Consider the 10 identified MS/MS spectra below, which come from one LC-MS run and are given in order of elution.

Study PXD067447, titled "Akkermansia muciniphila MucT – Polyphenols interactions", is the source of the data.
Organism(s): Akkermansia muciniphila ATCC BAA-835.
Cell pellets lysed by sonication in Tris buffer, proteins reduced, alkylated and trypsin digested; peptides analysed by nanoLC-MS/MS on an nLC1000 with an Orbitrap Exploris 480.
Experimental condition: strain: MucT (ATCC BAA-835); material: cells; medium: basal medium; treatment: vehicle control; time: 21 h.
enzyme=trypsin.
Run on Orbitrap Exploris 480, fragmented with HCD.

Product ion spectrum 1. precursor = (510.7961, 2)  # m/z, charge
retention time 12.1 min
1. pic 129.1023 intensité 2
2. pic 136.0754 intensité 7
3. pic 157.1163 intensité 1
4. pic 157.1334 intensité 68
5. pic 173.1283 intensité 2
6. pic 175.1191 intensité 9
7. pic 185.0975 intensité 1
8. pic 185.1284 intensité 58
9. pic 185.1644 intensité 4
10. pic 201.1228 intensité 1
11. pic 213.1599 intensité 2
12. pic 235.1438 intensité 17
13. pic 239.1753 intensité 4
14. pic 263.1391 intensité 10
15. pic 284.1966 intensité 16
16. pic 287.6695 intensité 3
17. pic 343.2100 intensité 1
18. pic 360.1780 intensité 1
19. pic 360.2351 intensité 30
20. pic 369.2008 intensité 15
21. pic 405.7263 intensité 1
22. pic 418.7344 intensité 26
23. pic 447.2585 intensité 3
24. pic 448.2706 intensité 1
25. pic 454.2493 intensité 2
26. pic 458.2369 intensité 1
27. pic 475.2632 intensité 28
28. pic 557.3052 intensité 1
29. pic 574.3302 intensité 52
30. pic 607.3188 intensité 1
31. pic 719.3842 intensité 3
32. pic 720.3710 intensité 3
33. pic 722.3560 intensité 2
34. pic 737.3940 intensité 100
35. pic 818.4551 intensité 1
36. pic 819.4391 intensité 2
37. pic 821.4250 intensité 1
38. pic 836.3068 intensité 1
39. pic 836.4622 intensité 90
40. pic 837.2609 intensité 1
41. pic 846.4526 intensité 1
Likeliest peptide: AIVYVDGKR (confident, 99%)
Labelled peaks: 175.1191 is y1 | 360.2351 is y3 | 475.2632 is y4 | 574.3302 is y5 | 287.6695 is y5++ | 737.3940 is y6 | 369.2008 is y6++ | 836.4622 is y7 | 418.7344 is y7++ | 185.1284 is b2 | 284.1966 is b3 | 447.2585 is b4 | 343.2100 is y3-NH3 | 458.2369 is y4-NH3 | 557.3052 is y5-NH3 | 719.3842 is y6-H2O | 720.3710 is y6-NH3 | 818.4551 is y7-H2O | 819.4391 is y7-NH3 | 157.1334 is a2 | 185.1644 is internal IV-CO | 213.1599 is internal IV | 235.1438 is internal VY-CO | 263.1391 is internal VY | 136.0754 is Y immonium

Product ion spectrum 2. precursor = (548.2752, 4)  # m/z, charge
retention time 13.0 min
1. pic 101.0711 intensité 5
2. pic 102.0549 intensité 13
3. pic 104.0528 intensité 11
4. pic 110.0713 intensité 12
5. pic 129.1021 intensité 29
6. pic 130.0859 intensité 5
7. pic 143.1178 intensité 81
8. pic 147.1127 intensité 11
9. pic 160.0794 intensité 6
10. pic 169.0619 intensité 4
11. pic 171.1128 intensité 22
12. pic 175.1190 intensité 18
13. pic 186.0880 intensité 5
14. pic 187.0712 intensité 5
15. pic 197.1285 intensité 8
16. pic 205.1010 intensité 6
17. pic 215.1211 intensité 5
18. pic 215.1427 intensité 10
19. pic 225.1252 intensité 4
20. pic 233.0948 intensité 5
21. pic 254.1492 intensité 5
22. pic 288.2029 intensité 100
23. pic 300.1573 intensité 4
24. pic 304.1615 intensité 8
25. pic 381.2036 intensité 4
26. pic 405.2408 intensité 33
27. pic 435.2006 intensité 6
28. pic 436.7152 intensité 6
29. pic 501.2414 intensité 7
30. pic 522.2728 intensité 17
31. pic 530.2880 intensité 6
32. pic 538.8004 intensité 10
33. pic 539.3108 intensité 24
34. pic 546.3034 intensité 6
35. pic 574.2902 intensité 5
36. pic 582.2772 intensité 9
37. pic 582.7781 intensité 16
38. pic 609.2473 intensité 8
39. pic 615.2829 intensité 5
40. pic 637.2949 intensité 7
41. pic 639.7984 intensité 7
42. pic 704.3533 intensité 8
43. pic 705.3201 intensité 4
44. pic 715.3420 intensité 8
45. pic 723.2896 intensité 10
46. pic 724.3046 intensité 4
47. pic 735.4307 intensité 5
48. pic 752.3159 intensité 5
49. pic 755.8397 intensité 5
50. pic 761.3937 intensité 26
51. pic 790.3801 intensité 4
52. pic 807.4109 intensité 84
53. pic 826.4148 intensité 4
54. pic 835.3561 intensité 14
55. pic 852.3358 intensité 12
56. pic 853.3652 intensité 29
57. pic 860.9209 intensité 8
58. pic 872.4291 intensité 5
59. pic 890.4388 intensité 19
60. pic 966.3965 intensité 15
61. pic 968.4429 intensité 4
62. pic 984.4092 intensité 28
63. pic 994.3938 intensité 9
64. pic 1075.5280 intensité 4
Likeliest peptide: GIEGIANKGSSTGQEGGTHYVK (probable, 90%)
Labelled peaks: 147.1127 is y1 | 546.3034 is y4 | 761.3937 is y7 | 381.2036 is y7++ | 890.4388 is y8 | 1075.5280 is y10 | 860.9209 is y17++ | 574.2902 is y17+++ | 171.1128 is b2 | 300.1573 is b3 | 715.3420 is b15++ | 129.1021 is y1-H2O | 130.0859 is y1-NH3 | 872.4291 is y8-H2O | 436.7152 is y8-H2O++ | 501.2414 is y9-NH3++ | 143.1178 is a2 | 101.0711 is Q immonium | 102.0549 is E immonium | 110.0713 is H immonium

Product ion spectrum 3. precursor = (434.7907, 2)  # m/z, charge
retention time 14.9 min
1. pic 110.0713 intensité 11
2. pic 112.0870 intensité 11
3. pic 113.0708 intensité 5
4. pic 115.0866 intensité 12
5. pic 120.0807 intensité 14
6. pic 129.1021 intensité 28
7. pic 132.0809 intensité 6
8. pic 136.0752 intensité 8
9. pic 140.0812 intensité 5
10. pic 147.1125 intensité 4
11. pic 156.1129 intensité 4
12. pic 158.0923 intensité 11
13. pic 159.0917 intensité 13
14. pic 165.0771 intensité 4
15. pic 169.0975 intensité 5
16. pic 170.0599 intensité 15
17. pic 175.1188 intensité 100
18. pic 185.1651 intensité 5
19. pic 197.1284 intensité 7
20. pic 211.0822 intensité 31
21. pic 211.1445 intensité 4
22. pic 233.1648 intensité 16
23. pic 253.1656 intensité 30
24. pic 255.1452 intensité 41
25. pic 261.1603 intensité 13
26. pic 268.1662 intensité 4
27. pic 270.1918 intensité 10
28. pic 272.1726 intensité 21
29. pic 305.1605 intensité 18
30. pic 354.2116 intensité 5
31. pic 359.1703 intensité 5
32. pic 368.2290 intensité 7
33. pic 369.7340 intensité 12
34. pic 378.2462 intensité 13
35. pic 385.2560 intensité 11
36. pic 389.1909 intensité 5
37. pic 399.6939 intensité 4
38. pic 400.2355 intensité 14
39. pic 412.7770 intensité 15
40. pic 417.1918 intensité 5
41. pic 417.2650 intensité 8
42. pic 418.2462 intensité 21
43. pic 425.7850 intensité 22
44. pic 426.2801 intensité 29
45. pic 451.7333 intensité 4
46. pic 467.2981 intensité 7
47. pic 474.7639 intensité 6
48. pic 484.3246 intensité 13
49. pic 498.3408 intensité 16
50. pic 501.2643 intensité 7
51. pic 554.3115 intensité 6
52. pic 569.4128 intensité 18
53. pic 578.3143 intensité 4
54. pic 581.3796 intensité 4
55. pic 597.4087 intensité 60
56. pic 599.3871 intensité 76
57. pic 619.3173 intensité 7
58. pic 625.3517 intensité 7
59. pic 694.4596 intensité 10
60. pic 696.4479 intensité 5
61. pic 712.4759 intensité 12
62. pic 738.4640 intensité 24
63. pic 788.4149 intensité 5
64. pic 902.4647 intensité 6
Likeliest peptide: IRTILPR (confident, 99%)
Labelled peaks: 175.1188 is y1 | 272.1726 is y2 | 385.2560 is y3 | 498.3408 is y4 | 599.3871 is y5 | 378.2462 is y6++ | 270.1918 is b2 | 484.3246 is b4 | 597.4087 is b5 | 694.4596 is b6 | 158.0923 is y1-NH3 | 255.1452 is y2-NH3 | 368.2290 is y3-NH3 | 581.3796 is y5-H2O | 738.4640 is y6-NH3 | 369.7340 is y6-NH3++ | 253.1656 is b2-NH3 | 354.2116 is b3-NH3 | 467.2981 is b4-NH3 | 569.4128 is a5 | 425.7850 is parent-H2O++ | 426.2801 is parent-NH3++ | 211.1445 is internal LP | 112.0870 is R-NH3 immonium

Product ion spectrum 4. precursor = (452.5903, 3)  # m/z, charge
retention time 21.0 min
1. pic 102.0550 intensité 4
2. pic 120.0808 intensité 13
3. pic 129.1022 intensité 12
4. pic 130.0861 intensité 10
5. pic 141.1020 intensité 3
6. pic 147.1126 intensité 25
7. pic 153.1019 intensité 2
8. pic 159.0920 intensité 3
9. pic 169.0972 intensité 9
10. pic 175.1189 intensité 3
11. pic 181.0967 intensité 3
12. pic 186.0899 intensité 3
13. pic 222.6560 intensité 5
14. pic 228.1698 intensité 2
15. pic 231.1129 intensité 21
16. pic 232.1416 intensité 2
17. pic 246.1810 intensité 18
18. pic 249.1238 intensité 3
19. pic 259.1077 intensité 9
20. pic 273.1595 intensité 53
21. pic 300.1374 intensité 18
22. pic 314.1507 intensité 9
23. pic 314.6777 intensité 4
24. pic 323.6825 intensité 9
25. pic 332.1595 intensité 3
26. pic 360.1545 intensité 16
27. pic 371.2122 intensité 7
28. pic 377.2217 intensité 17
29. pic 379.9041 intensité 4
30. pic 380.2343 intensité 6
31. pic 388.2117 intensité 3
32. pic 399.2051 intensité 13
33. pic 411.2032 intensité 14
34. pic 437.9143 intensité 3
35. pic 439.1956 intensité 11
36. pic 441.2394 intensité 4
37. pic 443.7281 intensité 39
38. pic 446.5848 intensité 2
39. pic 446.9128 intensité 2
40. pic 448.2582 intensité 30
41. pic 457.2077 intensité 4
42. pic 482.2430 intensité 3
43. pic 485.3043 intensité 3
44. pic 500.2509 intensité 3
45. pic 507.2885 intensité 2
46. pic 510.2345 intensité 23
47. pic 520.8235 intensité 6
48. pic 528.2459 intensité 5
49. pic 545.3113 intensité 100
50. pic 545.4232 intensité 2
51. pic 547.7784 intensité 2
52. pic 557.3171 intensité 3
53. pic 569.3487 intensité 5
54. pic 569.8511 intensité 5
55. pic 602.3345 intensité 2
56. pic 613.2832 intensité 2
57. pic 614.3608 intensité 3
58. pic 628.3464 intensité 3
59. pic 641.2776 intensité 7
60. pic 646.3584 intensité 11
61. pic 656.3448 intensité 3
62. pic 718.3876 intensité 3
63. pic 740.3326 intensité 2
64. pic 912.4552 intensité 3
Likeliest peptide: WRLTPEEIRR (probable, 90%)
Labelled peaks: 175.1189 is y1 | 222.6560 is y3++ | 507.2885 is y8++ | 557.3171 is b4 | 912.4552 is b7 | 446.5848 is parent-H2O+++ | 446.9128 is parent-NH3+++ | 102.0550 is E immonium | 159.0920 is W immonium

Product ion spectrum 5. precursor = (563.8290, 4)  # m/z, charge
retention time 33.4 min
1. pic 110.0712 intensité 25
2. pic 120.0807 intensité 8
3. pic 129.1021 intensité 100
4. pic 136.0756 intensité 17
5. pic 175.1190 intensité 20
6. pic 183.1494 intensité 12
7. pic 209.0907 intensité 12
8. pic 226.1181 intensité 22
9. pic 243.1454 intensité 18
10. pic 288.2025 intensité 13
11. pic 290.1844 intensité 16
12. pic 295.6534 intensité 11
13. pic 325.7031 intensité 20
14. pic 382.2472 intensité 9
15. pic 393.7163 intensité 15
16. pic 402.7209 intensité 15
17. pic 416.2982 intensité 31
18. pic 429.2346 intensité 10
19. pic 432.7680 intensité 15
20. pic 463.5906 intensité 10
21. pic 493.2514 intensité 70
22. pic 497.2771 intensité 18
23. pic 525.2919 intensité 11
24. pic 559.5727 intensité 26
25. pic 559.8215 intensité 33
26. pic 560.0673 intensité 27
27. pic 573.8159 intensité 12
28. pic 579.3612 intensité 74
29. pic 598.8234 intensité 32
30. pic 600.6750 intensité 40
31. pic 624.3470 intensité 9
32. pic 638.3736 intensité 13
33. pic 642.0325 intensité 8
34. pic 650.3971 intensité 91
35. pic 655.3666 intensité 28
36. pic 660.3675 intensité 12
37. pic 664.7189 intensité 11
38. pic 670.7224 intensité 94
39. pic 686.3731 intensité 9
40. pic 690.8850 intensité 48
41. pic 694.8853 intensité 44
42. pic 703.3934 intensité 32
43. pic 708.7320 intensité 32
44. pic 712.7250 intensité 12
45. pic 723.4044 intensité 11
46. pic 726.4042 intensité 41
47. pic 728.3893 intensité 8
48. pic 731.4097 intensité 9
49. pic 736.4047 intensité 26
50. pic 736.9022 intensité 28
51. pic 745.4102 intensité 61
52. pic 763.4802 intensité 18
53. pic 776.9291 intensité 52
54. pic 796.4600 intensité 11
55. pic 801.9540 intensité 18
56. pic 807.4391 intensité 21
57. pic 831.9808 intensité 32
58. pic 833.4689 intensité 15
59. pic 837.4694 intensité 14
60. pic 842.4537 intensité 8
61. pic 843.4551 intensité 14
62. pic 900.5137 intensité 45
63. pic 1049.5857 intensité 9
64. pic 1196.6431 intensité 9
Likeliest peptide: KNPLHALRELTDTLAYKIR (confident, 99%)
Labelled peaks: 175.1190 is y1 | 288.2025 is y2 | 416.2982 is y3 | 579.3612 is y4 | 290.1844 is y4++ | 650.3971 is y5 | 325.7031 is y5++ | 763.4802 is y6 | 382.2472 is y6++ | 432.7680 is y7++ | 796.4600 is y13++ | 831.9808 is y14++ | 900.5137 is y15++ | 600.6750 is y15+++ | 638.3736 is y16+++ | 670.7224 is y17+++ | 708.7320 is y18+++ | 243.1454 is b2 | 694.8853 is b12++ | 463.5906 is b12+++ | 745.4102 is b13++ | 497.2771 is b13+++ | 801.9540 is b14++ | 837.4694 is b15++ | 731.4097 is y12-NH3++ | 226.1181 is b2-NH3 | 686.3731 is b12-NH3++ | 736.4047 is b13-H2O++ | 736.9022 is b13-NH3++ | 559.5727 is parent-NH3++++ | 110.0712 is H immonium | 136.0756 is Y immonium | 559.8215 is parent-NH3++++ M+1 | 560.0673 is parent-NH3++++ M+2

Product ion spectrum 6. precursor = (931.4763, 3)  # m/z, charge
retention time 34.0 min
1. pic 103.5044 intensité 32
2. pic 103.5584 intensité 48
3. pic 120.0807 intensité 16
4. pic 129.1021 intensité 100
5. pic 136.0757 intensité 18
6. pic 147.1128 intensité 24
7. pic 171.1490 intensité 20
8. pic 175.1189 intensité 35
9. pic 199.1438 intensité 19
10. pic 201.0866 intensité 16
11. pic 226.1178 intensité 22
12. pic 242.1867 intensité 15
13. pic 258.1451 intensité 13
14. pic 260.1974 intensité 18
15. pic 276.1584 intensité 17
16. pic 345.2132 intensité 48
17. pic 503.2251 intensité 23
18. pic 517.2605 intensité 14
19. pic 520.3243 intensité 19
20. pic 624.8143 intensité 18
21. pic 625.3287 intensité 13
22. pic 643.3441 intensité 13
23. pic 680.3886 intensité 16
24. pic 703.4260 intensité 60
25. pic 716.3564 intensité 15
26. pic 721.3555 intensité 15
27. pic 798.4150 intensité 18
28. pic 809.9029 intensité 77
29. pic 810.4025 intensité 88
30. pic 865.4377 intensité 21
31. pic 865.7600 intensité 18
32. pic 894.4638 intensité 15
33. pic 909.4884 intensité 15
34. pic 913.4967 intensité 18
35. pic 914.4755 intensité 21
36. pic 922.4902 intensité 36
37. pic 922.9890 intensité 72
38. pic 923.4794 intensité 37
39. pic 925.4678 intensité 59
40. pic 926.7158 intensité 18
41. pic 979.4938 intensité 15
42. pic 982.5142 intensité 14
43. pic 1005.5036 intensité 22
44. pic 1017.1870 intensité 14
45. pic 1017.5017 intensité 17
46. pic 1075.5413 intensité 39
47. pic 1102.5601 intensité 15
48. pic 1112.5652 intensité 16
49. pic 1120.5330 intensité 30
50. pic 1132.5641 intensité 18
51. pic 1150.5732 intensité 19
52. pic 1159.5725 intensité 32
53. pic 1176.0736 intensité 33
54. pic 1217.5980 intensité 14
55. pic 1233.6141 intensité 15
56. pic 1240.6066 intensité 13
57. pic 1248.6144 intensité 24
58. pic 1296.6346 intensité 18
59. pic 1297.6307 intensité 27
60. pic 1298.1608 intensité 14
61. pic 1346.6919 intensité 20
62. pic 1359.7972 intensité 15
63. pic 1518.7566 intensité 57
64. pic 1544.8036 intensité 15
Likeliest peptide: EALKSNPELYAEIEEQVKAKMDEK (probable, 90%)
Labelled peaks: 147.1128 is y1 | 276.1584 is y2 | 721.3555 is y6 | 1075.5413 is y18++ | 1132.5641 is y19++ | 1176.0736 is y20++ | 201.0866 is b2 | 643.3441 is b6 | 982.5142 is b9 | 129.1021 is y1-H2O | 258.1451 is y2-H2O | 625.3287 is b6-H2O | 925.4678 is parent-H2O+++ | 136.0757 is Y immonium

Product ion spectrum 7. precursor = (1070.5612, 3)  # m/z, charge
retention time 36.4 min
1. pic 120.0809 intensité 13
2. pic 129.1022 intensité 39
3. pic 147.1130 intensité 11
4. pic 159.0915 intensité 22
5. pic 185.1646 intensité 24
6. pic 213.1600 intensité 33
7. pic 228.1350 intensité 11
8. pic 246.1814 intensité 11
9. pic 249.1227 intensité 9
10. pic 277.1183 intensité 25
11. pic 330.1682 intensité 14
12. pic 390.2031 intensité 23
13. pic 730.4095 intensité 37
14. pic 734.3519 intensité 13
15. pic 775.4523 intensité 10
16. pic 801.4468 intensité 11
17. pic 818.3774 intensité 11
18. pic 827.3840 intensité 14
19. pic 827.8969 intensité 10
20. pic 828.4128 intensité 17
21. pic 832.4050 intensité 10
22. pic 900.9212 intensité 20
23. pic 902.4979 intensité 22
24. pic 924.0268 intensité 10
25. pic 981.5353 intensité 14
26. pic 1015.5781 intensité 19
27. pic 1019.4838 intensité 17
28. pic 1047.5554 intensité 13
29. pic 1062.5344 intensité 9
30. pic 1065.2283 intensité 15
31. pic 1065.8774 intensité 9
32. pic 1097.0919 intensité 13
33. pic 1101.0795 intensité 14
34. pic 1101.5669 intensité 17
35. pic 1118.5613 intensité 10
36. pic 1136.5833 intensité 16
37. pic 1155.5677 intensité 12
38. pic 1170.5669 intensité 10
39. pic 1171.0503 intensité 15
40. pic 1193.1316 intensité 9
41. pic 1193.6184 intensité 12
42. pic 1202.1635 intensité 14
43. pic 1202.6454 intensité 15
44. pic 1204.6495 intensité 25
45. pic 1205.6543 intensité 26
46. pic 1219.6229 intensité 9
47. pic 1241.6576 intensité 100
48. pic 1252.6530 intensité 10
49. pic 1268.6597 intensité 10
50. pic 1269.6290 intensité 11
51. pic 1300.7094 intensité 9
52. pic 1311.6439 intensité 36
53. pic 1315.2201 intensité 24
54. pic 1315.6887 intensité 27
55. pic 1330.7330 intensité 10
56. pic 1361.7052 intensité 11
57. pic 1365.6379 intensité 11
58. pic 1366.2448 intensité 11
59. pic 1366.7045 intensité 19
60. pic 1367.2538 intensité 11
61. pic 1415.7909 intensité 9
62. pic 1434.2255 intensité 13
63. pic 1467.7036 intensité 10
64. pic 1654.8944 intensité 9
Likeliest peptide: FELVSVVKKEFKNPSLDMVETDEEAVVK (probable, 90%)
Labelled peaks: 147.1130 is y1 | 246.1814 is y2 | 1019.4838 is y9 | 1118.5613 is y10 | 277.1183 is b2 | 390.2031 is b3 | 1268.6597 is b22++ | 129.1022 is y1-H2O | 249.1227 is a2 | 120.0809 is F immonium

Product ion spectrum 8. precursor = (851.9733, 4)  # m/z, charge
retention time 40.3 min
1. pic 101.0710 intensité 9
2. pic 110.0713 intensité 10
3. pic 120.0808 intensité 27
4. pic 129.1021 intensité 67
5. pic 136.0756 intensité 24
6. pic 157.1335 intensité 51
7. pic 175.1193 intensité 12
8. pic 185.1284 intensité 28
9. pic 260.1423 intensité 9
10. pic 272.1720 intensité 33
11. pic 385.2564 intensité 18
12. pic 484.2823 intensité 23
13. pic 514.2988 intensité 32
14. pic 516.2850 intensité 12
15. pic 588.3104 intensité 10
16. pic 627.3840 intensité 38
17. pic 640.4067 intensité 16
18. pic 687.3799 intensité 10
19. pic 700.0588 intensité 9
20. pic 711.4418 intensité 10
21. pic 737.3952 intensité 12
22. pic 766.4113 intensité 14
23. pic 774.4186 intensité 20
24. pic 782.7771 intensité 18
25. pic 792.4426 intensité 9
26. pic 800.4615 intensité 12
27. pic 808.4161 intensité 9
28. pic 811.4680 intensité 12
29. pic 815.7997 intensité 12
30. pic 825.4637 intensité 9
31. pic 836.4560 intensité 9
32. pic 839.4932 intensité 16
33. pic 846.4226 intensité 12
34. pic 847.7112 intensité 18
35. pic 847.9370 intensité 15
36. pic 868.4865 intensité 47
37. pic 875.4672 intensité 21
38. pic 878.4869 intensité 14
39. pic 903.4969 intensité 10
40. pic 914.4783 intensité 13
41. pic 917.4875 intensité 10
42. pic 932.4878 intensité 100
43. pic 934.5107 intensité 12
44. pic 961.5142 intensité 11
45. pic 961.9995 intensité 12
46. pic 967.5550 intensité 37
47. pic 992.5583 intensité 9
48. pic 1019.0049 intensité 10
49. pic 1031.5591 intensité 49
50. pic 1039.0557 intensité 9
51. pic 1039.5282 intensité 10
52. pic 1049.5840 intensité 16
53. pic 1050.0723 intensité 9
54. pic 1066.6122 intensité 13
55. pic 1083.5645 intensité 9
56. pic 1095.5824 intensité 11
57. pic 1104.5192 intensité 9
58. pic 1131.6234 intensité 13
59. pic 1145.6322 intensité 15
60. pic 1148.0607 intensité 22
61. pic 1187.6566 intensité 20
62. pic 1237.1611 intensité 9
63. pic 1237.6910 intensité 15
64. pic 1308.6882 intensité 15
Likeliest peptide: AIIDKVAQQVFEEKGVKVDYLVGTM[Oxidation]IEIPR (confident, 99%)
Labelled peaks: 175.1193 is y1 | 272.1720 is y2 | 385.2564 is y3 | 514.2988 is y4 | 627.3840 is y5 | 774.4186 is y6 | 875.4672 is y7 | 932.4878 is y8 | 1031.5591 is y9 | 516.2850 is y9++ | 903.4969 is y16++ | 185.1284 is b2 | 640.4067 is b6 | 711.4418 is b7 | 839.4932 is b8 | 967.5550 is b9 | 484.2823 is b9++ | 878.4869 is b16++ | 1049.5840 is b19++ | 700.0588 is b19+++ | 1187.6566 is b21++ | 811.4680 is y7-CH4SO | 868.4865 is y8-CH4SO | 914.4783 is y8-H2O | 157.1335 is a2 | 847.7112 is parent-NH3++++ | 101.0710 is Q immonium | 120.0808 is F immonium | 136.0756 is Y immonium

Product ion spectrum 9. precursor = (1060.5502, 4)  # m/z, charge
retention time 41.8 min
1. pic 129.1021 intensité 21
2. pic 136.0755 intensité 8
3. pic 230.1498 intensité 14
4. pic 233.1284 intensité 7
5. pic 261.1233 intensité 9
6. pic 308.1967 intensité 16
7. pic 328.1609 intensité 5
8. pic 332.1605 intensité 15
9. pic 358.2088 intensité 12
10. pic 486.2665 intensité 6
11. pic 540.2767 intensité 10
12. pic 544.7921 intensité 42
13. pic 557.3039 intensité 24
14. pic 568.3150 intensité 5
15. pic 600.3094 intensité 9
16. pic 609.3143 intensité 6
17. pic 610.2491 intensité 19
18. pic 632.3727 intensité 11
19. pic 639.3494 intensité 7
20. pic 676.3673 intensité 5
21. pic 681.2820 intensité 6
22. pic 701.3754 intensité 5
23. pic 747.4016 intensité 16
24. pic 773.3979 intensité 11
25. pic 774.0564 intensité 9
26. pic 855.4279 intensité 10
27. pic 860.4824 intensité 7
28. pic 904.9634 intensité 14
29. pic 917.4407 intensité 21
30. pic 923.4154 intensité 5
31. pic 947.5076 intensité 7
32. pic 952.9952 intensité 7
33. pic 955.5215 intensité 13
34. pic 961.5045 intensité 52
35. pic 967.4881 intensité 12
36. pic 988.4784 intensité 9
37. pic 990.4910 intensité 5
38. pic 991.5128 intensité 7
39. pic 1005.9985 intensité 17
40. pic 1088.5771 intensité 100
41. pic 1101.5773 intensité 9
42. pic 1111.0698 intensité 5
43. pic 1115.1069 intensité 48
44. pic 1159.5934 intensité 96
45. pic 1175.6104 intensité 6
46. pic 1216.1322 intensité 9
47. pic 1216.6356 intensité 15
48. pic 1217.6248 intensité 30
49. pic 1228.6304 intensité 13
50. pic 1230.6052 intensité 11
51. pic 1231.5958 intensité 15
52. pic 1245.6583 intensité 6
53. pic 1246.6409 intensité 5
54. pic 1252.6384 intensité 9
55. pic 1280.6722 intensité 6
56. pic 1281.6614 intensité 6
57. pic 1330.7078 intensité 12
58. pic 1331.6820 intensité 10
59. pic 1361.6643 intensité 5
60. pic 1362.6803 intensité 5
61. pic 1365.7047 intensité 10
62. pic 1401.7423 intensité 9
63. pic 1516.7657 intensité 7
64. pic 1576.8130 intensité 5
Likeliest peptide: TKQQAPSTIGYADGKYVLPPLPYAYDALEPMLDEKTVR (confident, 99%)
Labelled peaks: 632.3727 is y5 | 747.4016 is y6 | 860.4824 is y7 | 991.5128 is y8 | 1088.5771 is y9 | 544.7921 is y9++ | 1217.6248 is y10 | 609.3143 is y10++ | 1330.7078 is y11 | 1401.7423 is y12 | 701.3754 is y12++ | 1516.7657 is y13 | 1005.9985 is y17++ | 1111.0698 is y19++ | 1159.5934 is y20++ | 773.3979 is y20+++ | 1216.1322 is y21++ | 230.1498 is b2 | 358.2088 is b3 | 486.2665 is b4 | 557.3039 is b5 | 955.5215 is b9 | 1175.6104 is b11 | 1246.6409 is b12 | 1361.6643 is b13 | 855.4279 is b16++ | 904.9634 is b17++ | 961.5045 is b18++ | 1115.1069 is b21++ | 1280.6722 is b24++ | 600.3094 is y10-H2O++ | 540.2767 is b5-NH3 | 1228.6304 is b12-H2O | 952.9952 is b18-NH3++ | 233.1284 is internal PY-CO | 261.1233 is internal PY | 308.1967 is internal LPP | 328.1609 is internal QQA | 332.1605 is internal PYA | 568.3150 is internal PPLPY | 610.2491 is internal PYAYD | 639.3494 is internal PPLPYA | 136.0755 is Y immonium | 1216.6356 is y21++ M+1

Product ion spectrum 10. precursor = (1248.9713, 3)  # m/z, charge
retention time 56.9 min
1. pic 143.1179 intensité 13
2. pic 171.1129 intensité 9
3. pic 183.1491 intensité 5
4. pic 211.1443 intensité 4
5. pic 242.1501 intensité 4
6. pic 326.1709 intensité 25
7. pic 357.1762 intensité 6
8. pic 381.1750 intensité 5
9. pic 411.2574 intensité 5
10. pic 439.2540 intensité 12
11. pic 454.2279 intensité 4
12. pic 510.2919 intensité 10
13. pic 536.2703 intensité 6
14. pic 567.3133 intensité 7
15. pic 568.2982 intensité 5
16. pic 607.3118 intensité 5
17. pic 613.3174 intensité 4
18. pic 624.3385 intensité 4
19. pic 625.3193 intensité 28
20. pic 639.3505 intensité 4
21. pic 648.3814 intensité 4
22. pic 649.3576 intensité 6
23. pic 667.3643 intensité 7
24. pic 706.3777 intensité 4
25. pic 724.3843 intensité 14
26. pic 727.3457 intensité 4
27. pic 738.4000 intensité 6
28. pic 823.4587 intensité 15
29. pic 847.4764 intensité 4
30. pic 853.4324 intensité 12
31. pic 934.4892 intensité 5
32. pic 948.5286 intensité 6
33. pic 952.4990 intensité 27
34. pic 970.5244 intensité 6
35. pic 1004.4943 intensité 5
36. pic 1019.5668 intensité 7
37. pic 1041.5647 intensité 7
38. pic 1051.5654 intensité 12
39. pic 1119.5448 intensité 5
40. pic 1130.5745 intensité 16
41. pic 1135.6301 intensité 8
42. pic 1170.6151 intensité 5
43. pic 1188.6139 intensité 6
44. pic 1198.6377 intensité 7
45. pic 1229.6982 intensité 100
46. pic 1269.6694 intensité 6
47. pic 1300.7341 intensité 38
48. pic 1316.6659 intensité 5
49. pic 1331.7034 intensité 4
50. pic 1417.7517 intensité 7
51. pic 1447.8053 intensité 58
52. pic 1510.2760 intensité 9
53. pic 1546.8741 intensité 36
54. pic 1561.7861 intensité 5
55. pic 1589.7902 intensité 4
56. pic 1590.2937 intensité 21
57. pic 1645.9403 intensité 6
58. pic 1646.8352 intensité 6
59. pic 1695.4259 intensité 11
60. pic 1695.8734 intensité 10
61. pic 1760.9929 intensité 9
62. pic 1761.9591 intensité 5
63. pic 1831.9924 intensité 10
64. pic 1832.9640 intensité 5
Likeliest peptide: GIADPIGCGQTAYNNVARQLTTAIQAIIARMEQQE (probable, 90%)
Labelled peaks: 1004.4943 is y8 | 1188.6139 is y10 | 1316.6659 is y11 | 1135.6301 is y20++ | 1589.7902 is y29++ | 171.1129 is b2 | 242.1501 is b3 | 357.1762 is b4 | 454.2279 is b5 | 567.3133 is b6 | 624.3385 is b7 | 727.3457 is b8 | 706.3777 is y12-H2O++ | 1041.5647 is y18-H2O++ | 143.1179 is a2
Probably mixed in: EVPLDIADVVFAPIATAQFVLNR, 2+, precursor 1249.70. Ions: 326.1709 is b3 | 439.2540 is b4 | 648.3814 is y5 | 667.3643 is b6 | 738.4000 is b7 | 847.4764 is y7 | 853.4324 is b8 | 948.5286 is y8 | 952.4990 is b9 | 1019.5668 is y9 | 1051.5654 is b10 | 1198.6377 is b11 | 1229.6982 is y11 | 1269.6694 is b12 | 1300.7341 is y12 | 1447.8053 is y13 | 1546.8741 is y14 | 1645.9403 is y15